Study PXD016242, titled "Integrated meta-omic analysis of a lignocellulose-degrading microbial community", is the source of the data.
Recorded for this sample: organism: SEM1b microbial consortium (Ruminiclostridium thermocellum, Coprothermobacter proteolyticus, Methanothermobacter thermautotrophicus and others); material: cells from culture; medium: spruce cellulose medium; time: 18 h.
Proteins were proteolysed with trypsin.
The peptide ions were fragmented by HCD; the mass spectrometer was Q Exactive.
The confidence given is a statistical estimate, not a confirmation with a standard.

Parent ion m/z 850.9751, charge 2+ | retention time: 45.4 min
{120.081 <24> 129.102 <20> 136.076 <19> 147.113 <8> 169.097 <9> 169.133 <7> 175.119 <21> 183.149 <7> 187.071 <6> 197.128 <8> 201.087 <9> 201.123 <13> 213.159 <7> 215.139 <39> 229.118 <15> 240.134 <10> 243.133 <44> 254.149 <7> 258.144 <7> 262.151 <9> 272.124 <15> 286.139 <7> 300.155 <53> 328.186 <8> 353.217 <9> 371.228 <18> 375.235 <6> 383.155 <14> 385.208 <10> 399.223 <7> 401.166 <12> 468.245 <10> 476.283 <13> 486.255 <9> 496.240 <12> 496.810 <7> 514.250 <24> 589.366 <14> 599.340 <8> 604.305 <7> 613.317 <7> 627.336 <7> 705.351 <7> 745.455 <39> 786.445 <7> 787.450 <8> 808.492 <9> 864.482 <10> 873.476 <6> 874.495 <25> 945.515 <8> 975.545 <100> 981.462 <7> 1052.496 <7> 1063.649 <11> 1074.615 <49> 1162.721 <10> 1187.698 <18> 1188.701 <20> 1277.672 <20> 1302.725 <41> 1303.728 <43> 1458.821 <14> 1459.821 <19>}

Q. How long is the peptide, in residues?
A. 16 residues.

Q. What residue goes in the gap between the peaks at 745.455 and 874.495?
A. Taking the difference yields 129.040, in agreement with glutamate (E), residue mass 129.043.

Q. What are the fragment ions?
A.
175.119: y1
187.071: internal EG
201.123: internal VT
213.159: internal LV
215.139: a2
229.118: internal DL
243.133: b2
262.151: y2
272.124: internal GVD
286.139: internal EGV
300.155: b3
328.186: internal VDL
371.228: a4
375.235: y3
385.208: internal GVDL
399.223: b4
401.166: internal EGVD
476.283: y4
486.255: a5
496.240: b5-H2O
514.250: b5
589.366: y5
599.340: a6
627.336: b6
745.455: y7
874.495: y8
975.545: y9
1074.615: y10
1187.698: y11
1188.701: y11 13C
1302.725: y12
1303.728: y12 13C
1458.821: y14
1459.821: y14 13C

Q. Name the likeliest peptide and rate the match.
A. IEGVDLVTEGVLTISR
Conf.: 99%
Next best: none

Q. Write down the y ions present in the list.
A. y1, y2, y3, y4, y5, y7, y8, y9, y10, y11, y12 and y14.